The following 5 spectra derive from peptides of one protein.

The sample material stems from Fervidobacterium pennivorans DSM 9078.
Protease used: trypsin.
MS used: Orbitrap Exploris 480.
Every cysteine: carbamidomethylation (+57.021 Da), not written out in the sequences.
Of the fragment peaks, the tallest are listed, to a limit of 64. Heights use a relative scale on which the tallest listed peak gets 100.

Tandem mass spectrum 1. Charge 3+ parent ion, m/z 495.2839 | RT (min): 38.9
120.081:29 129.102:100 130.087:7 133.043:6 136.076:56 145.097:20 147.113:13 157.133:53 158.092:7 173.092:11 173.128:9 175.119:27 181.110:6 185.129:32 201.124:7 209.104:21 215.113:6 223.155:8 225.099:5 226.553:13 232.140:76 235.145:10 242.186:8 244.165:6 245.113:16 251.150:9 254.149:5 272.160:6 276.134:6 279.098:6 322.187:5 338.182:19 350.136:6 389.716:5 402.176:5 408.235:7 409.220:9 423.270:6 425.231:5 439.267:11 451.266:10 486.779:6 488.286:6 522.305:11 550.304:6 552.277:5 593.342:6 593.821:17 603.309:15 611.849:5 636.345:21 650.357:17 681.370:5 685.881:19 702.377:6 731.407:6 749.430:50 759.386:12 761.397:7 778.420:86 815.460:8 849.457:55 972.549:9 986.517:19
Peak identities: 175.119: y1, 681.370: y5, 778.420: y6, 389.716: y6^2, 849.457: y7, 425.231: y7^2, 986.517: y8, 550.304: y9^2, 593.821: y10^2, 650.357: y11^2, 685.881: y12^2, 185.129: b2, 158.092: y1-NH3, 761.397: y6-NH3, 157.133: a2, 254.149: internal-AIS-H2O, 272.160: internal-AIS, 322.187: internal-LHA, 338.182: internal-SLH, 409.220: internal-SLHA, 451.266: internal-ISLH, 136.076: Y immonium
Best candidate: LAISLHAPTNYKR (prob. 0.99)

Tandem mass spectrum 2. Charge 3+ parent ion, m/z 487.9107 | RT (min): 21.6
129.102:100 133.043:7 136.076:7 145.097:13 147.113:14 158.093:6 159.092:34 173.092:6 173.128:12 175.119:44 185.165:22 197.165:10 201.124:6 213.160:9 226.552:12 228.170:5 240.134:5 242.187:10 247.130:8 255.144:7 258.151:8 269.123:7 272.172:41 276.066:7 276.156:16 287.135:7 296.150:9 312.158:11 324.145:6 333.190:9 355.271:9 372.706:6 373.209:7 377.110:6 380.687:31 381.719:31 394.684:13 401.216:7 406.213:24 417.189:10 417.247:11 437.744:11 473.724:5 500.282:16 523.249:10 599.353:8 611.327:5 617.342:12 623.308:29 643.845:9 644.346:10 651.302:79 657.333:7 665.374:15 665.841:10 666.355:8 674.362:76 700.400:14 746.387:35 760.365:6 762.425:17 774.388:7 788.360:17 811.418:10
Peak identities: 175.119: y1, 417.247: y3, 674.362: y5, 811.418: y6, 406.213: y6^2, 665.841: y10^2, 417.189: b3, 651.302: b5, 788.360: b6, 394.684: b6^2, 158.093: y1-NH3, 287.135: y2-NH3, 657.333: y5-NH3, 623.308: a5, 760.365: a6, 159.092: W immonium
Best candidate: MERPHHWAIER (prob. 0.99)
Another precursor seems to contribute: CDTVVEPR, 2+, precursor 488.23. Ions: 272.172: y2, 276.066: b2, 377.110: b3, 401.216: y3, 500.282: y4, 599.353: y5, 700.400: y6

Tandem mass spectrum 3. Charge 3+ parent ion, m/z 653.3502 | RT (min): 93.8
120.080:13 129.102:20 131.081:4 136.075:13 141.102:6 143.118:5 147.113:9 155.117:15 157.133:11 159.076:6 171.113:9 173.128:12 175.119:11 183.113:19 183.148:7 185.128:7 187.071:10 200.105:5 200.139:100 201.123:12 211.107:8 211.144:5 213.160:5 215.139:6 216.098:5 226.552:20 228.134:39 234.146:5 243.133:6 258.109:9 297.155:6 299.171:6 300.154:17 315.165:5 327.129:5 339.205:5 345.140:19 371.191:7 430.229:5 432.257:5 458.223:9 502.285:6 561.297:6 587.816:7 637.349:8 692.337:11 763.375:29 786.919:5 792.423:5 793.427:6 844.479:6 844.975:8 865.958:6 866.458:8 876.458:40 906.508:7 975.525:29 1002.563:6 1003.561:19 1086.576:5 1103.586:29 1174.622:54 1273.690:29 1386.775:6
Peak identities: 175.119: y1, 432.257: y3, 561.297: y4, 692.337: y5, 763.375: y6, 876.458: y7, 975.525: y8, 1103.586: y9, 1174.622: y10, 587.816: y10^2, 1273.690: y11, 637.349: y11^2, 1386.775: y12, 786.919: y14^2, 865.958: y16^2, 228.134: b2, 315.165: b3, 211.107: b2-NH3, 297.155: b3-H2O, 200.139: a2, 131.081: internal-SA-CO, 143.118: internal-VA-CO, 157.133: internal-IA-CO, 159.076: internal-SA, 171.113: internal-VA, 173.128: internal-LS-CO, 183.113: internal-LS-H2O, 185.128: internal-IA, 187.071: internal-GE, 201.123: internal-LS, 213.160: internal-IV, 215.139: internal-EI-CO, 216.098: internal-SAG, 243.133: internal-EI, 258.109: internal-AGE, 299.171: internal-VAQ, 300.154: internal-GEI, 345.140: internal-SAGE, 371.191: internal-AGEI, 866.458: y16^2 13C
Best candidate: NLSAGEIVAQVIAMEKER (prob. 0.99)

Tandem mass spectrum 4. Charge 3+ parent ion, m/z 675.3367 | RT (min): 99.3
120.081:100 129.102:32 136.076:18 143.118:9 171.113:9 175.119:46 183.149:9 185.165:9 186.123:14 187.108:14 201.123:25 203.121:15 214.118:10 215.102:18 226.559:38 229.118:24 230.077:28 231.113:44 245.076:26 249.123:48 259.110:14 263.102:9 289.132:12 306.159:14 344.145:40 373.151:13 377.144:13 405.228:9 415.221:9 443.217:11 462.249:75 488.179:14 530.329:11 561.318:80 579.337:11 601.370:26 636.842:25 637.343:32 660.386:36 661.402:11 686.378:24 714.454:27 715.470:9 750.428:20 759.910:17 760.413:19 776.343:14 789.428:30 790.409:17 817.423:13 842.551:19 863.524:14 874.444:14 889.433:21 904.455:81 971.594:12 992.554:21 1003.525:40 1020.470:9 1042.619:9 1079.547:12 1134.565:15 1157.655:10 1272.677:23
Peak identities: 175.119: y1, 530.329: y4, 601.370: y5, 714.454: y6, 842.551: y7, 971.594: y8, 1042.619: y9, 1157.655: y10, 579.337: y10^2, 1272.677: y11, 636.842: y11^2, 686.378: y12^2, 759.910: y13^2, 817.423: y14^2, 874.444: y15^2, 259.110: b2-H2O, 373.151: b3-H2O, 488.179: b4-H2O, 249.123: a2, 377.144: internal-FND, 120.081: F immonium, 637.343: y11^2 13C, 760.413: y13^2 13C
Best candidate: EFNDFVDDAEKLAELLR (prob. 0.99)
Another precursor seems to contribute: VEDVEFGLMVDEVVGVMR, 3+, precursor 675.00. Ions: 229.118: b2, 306.159: y2, 344.145: b3, 405.228: y3, 443.217: b4, 462.249: y4, 561.318: y5, 660.386: y6, 776.343: b7, 789.428: y7, 889.433: b8, 904.455: y8, 1003.525: y9, 1020.470: b9, 1134.565: y10

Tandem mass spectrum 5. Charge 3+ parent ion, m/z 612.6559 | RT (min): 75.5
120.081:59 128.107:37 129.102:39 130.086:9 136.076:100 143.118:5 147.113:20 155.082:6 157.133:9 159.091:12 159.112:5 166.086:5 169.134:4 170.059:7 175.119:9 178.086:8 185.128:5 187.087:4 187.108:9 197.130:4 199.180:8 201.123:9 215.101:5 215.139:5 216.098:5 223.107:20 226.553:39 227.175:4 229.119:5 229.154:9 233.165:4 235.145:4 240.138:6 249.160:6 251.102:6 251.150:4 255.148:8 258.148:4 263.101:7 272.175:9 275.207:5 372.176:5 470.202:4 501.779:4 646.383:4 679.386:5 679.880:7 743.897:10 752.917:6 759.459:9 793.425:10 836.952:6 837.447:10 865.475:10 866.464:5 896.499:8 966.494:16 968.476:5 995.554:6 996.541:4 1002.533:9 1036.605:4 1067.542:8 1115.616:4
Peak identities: 147.113: y1, 865.475: y7, 1002.533: y8, 501.779: y8^2, 1115.616: y9, 679.386: y11^2, 743.897: y12^2, 793.425: y13^2, 836.952: y14^2, 251.102: b2, 129.102: y1-H2O, 130.086: y1-NH3, 258.148: y2-NH3, 223.107: a2, 372.176: internal-EEI, 136.076: Y immonium, 837.447: y14^2 13C
Best candidate: YSVEEIIHAVKEYQK (prob. 0.99)

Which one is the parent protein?
Probable dual-specificity RNA methyltransferase RlmN (rlmN, H9UEP5).

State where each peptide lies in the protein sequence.
NLSAGEIVAQVIAMEKER (129-146), LAISLHAPTNYKR (211-223), YSVEEIIHAVKEYQK (233-247), EFNDFVDDAEKLAELLR (262-278), MERPHHWAIER (300-310).

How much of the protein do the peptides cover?
Coverage: 74 of 353 residues, 21%.